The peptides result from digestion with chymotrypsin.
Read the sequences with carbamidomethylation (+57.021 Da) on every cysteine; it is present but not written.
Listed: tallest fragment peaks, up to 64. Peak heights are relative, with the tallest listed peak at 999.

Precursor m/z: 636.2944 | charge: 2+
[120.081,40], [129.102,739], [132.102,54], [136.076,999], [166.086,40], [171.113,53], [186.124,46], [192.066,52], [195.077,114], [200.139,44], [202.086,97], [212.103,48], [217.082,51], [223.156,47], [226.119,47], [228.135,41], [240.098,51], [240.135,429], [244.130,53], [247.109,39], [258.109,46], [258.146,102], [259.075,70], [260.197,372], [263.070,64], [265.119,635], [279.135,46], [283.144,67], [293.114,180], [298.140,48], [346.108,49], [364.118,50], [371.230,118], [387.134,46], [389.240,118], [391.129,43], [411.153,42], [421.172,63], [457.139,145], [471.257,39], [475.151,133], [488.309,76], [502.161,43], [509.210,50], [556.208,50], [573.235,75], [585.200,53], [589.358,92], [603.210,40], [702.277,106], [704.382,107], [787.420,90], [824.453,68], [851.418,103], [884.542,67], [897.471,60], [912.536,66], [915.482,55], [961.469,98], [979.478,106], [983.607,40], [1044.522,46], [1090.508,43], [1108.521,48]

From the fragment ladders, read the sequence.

The precursor is at m/z 636.2944, its charge is 2+, and its neutral mass is 1270.574 Da.

y series, read from the C-terminus, beginning at water plus a proton (19.018):
y1 132.102: +113.084 = L/I
y2 260.197: +128.095 = K
y3 389.240: +129.043 = E
y4 488.309: +99.069 = V
y5 589.358: +101.049 = T
y6 704.382: +115.024 = D
y7 851.418: +147.036 = M(+15.99)
y8 979.478: +128.060 = Q
y9 1108.521: +129.043 = E
What is left from the last y ion to MH+: 163.06 = Y

b ions, from the N-terminus, starting at a proton (1.007):
b2 293.114: +292.107 = possibly E + Y (order not shown)
b3 421.172: +128.058 = Q

Peptide: YEQM(+15.99)DTVEKL | calculated mass: 1270.575 Da. Telling L from I takes more than these masses.

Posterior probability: 99%
Peak assignments: y1 at 132.102, imm. Y at 136.076, internal DT at 217.082, internal EQ-H2O at 240.098, internal EK-H2O at 240.135, internal EQ at 258.109, internal EK at 258.146, y2 at 260.197, internal M(+15.99)D at 263.070, a2 at 265.119, b2 at 293.114, internal M(+15.99)DT-H2O at 346.108, internal M(+15.99)DT at 364.118, y3-H2O at 371.230, y3 at 389.240, internal QM(+15.99)D at 391.129, b3 at 421.172, y4 at 488.309, y5 at 589.358, y6 at 704.382, y7-CH4SO at 787.420, y7 at 851.418, y8-CH4SO at 915.482, y8-H2O at 961.469, y8 at 979.478, y9-CH4SO at 1044.522, y9-H2O at 1090.508, y9 at 1108.521